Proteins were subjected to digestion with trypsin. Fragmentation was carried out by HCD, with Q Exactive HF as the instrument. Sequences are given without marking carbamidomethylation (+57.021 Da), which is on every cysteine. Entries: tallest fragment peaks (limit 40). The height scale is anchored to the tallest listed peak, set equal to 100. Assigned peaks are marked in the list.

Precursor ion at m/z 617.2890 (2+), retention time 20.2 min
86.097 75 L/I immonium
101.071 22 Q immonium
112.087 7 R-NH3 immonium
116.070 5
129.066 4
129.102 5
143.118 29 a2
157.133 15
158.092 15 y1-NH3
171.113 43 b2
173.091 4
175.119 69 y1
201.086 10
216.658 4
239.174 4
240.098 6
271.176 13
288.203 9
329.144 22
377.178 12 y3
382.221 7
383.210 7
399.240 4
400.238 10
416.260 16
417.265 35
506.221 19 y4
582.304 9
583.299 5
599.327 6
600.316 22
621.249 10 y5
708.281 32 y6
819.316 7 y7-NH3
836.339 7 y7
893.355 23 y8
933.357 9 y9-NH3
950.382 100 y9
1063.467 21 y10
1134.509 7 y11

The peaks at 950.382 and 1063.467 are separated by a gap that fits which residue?
The gap comes to 113.085. The residue that fits is leucine or isoleucine (L/I), residue mass 113.084.

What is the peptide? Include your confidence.
VAIGGQSDESDR [0.99]